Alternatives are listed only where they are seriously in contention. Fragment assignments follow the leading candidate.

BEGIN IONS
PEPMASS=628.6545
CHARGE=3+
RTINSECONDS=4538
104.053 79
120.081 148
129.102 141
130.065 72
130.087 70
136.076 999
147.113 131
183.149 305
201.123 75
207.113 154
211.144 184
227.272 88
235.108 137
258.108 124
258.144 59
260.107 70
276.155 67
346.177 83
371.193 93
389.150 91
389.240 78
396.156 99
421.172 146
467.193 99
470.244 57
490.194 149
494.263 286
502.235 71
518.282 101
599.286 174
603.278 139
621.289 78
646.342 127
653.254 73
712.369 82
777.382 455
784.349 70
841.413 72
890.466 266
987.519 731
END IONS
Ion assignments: 147.11 y1, 276.16 y2, 389.24 y3, 518.28 y4, 646.34 y5, 777.38 y6, 890.47 y7, 987.52 y8, 494.26 y8^2, 235.11 b2, 421.17 b4, 621.29 b6, 784.35 b7, 129.10 y1-H2O, 130.09 y1-NH3, 258.14 y2-H2O, 603.28 b6-H2O, 207.11 a2, 183.15 LP-CO internal, 201.12 LS internal, 211.14 LP internal, 258.11 QE internal, 260.11 MQ internal, 371.19 QEL internal, 389.15 MQE internal, 470.24 PLMQ internal, 502.24 LMQE internal, 599.29 PLMQE internal, 712.37 PLMQEL internal, 104.05 imm. M, 136.08 imm. Y
Call: YAADLSYLPLMQELEK, 0.99
Monoisotopic mass: 1882.9387 Da | Precursor mass error: +1.6 ppm | Explained intensity: 86% | Cleavages seen: 12 of 15 | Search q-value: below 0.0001 | Observed mass: 1882.942 Da | Residues whose order the peaks leave open: Y1-A2, A3-D4, L5-S6

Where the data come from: Digest: trypsin. The method of fragmentation was HCD.